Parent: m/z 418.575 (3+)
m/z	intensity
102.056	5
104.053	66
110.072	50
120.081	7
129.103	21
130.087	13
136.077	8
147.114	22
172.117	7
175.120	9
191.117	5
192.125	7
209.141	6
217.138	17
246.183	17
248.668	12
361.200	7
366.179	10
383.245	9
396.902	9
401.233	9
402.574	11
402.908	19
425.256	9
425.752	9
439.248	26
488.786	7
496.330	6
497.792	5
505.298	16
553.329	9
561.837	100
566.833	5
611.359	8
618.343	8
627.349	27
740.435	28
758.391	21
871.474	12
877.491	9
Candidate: MLRIEDLHVK (secure, 99%)
Calculated mass: 1252.6962 Da
Explained intensity: 66%
Bond coverage: 8 of 9
Stretches of unproven order: I4-E5
Interpreted peaks: 561.837 is y9^2, 104.053 is imm(M), 110.072 is imm(H), 147.114 is y1, 758.391 is b6, 129.103 is y1-H2O, 217.138 is a2, 246.183 is y2, 505.298 is y8^2, 130.087 is y1-NH3, 248.668 is y4^2, 871.474 is b7, 366.179 is internal DLH, 553.329 is y9-NH3^2, 401.233 is b3, 383.245 is y3, 611.359 is y5, 192.125 is y3^2, 496.330 is y4, 102.056 is imm(E)

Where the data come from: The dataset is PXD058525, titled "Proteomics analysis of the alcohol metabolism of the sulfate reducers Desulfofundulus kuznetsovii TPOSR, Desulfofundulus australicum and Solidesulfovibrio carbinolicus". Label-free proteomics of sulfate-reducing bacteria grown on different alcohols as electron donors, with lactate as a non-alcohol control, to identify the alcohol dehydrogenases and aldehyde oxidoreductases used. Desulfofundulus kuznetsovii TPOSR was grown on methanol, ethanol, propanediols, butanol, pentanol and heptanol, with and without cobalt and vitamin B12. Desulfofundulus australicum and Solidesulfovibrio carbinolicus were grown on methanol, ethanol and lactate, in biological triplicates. Conditions of this sample: material: cells; genotype: wild type; treatment: electron donor: methanol; dose: 20 mM; medium: sulfate basal medium with cobalt and vitamin B12; time: mid-exponential phase. The sample was digested using trypsin. Recorded with HCD fragmentation (instrument: Orbitrap Exploris 480).